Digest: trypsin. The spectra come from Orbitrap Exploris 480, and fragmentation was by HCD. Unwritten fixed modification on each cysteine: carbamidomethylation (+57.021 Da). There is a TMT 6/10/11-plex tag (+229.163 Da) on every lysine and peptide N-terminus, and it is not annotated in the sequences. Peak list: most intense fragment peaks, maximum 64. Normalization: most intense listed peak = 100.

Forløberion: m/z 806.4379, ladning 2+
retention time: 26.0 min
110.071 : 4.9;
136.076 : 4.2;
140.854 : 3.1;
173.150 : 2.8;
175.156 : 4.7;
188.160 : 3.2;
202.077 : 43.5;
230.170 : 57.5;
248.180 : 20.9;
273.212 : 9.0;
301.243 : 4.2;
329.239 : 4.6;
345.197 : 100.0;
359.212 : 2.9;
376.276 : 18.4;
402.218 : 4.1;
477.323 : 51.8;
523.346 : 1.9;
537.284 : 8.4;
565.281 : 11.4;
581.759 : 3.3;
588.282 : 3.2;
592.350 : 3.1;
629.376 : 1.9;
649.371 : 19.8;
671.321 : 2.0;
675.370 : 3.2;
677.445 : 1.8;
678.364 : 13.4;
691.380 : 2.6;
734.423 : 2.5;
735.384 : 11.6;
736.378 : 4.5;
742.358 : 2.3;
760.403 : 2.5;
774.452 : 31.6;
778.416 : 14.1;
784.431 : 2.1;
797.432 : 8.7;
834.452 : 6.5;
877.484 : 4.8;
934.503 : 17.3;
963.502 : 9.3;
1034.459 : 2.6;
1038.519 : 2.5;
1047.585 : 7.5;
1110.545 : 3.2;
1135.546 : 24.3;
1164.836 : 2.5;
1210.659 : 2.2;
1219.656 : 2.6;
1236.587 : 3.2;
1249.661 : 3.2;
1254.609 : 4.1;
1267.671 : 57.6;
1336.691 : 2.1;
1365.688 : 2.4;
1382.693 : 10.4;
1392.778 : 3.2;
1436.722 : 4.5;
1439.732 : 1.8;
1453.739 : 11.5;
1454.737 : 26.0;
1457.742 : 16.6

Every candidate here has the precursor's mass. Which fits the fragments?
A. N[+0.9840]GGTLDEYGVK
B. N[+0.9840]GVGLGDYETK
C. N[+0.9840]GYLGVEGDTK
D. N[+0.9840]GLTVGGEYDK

C: N[+0.9840]GYLGVEGDTK.

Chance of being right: 0.99
Fragment annotation: 376.276 (y1), 477.323 (y2), 592.350 (y3), 649.371 (y4), 778.416 (y5), 877.484 (y6), 934.503 (y7), 1047.585 (y8), 1210.659 (y9), 1267.671 (y10), 345.197 (b1), 402.218 (b2), 565.281 (b3), 678.364 (b4), 735.384 (b5), 834.452 (b6), 963.502 (b7), 1135.546 (b9), 1236.587 (b10), 760.403 (y5-H2O), 1249.661 (y10-H2O), 537.284 (a3), 797.432 (precursor-H2O++), 136.076 (Y immonium), 230.170 (tag ion)